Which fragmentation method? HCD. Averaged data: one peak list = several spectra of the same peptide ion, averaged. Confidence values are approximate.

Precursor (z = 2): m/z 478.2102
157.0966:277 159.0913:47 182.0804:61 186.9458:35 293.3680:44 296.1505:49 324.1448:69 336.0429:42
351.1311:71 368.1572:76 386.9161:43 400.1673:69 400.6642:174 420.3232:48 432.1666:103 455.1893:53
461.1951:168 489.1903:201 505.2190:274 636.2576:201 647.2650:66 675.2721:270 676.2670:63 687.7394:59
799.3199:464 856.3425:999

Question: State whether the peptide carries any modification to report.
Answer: Negative.

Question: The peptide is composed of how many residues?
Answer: It contains 7 residues.

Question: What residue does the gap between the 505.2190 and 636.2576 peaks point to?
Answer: Gap of 131.0386 observed, consistent with residue mass 131.0405 for methionine (M).

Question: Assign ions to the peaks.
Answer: y1+ +Y = 182.0804, y2+ +W = 368.1572, y3+ +H = 505.2190, y4+ +M = 636.2576, y5+ +Y = 799.3199, y5++ = 400.1673, y6+ +G = 856.3425, b2+ +VG = 157.0966, internal HW-CO = 296.1505, internal HW = 324.1448, internal YMH = 432.1666, internal MHW = 455.1893, internal GYMH = 489.1903, immonium W = 159.0913

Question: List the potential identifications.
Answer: VGYMHWY
Match probability: 99%

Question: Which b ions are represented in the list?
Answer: b2.

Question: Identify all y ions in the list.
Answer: y1, y2, y3, y4, y5 and y6.

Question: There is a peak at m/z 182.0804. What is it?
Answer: Assignment for m/z 182.0804: y1+, i.e. the last residue (Y), charge 1+.